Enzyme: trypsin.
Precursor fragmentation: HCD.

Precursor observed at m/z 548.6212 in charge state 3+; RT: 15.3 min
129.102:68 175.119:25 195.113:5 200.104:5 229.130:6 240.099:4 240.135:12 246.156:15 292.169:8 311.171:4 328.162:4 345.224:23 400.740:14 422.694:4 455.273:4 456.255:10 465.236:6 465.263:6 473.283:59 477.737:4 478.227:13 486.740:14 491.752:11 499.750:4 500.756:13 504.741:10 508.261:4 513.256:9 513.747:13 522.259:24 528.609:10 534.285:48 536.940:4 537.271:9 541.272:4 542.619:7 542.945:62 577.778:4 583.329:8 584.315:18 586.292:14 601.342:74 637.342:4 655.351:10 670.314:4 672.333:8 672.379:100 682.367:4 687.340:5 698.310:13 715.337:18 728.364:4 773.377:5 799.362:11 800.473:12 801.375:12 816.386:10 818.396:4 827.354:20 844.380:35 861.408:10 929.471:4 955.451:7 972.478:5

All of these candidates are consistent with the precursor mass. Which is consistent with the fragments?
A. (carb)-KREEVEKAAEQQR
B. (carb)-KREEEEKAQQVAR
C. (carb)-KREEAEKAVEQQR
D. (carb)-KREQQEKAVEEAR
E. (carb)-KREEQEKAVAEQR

Option: B; peptide: (carb)-KREEEEKAQQVAR.

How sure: near certain
Peak labels: 175.119: y1; 246.156: y2; 345.224: y3; 473.283: y4; 601.342: y5; 672.379: y6; 800.473: y7; 400.740: y7 2+; 465.263: y8 2+; 229.130: b3 2+; 586.292: b4; 715.337: b5; 844.380: b6; 422.694: b6 2+; 972.478: b7; 486.740: b7 2+; 522.259: b8 2+; 455.273: y4-H2O; 456.255: y4-NH3; 584.315: y5-NH3; 655.351: y6-NH3; 728.364: y12-NH3 2+; 698.310: b5-NH3; 827.354: b6-NH3; 955.451: b7-NH3; 477.737: b7-H2O 2+; 478.227: b7-NH3 2+; 513.256: b8-H2O 2+; 513.747: b8-NH3 2+; 577.778: b9-NH3 2+; 687.340: a5; 816.386: a6; 542.619: precursor-H2O 3+; 542.945: precursor-NH3 3+; 200.104: int. AQ; 328.162: int. AQQ